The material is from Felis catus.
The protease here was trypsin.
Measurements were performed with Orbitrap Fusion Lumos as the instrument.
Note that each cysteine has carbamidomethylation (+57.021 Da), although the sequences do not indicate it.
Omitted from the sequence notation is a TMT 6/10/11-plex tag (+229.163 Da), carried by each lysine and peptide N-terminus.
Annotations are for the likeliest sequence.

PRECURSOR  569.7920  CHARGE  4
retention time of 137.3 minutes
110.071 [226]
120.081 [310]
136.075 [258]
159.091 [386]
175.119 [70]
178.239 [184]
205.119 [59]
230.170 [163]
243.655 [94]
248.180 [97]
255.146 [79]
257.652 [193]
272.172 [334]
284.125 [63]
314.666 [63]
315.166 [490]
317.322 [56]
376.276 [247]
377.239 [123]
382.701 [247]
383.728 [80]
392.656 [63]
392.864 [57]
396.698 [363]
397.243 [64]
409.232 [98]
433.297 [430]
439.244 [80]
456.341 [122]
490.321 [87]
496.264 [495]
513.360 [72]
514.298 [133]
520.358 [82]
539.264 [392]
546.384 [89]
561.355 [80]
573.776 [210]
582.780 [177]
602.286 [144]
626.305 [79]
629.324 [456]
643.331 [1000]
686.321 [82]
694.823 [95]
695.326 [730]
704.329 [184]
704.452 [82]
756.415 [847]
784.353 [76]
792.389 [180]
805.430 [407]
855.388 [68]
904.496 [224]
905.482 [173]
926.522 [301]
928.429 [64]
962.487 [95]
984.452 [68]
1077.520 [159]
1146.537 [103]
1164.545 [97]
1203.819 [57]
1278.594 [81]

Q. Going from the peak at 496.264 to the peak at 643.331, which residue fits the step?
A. A difference of 147.067 is observed; it matches phenylalanine (F), residue mass 147.068.

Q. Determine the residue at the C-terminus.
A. Arginine, written R.

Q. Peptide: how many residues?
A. The peptide has 17 residues.

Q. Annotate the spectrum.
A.
110.071,immonium H
120.081,immonium F
136.075,immonium Y
159.091,immonium W
175.119,y1+
205.119,y3++
230.170,intact tag
255.146,y2-NH3+
257.652,b2++
272.172,y2+
315.166,b3++
377.239,b1+
396.698,b4++
409.232,y3+
496.264,y4+
514.298,b2+
539.264,b7++
573.776,b8-H2O++
582.780,b8++
626.305,y5-NH3+
629.324,b3+
643.331,y5+
695.326,b10-H2O++
704.329,b10++
756.415,y6+
792.389,b4+
926.522,y8+
962.487,b6+
1077.520,b7+
1146.537,b8-H2O+
1164.545,b8+

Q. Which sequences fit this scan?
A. FHDYLGDSWGILFSHPR
Posterior probability: 0.99

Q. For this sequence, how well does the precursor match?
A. The m/z calculates to 569.7917, so the error is +0.5 ppm.

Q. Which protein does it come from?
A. Peroxiredoxin-6 (PRDX6, A0ABI7WDJ7), residues 25 to 41.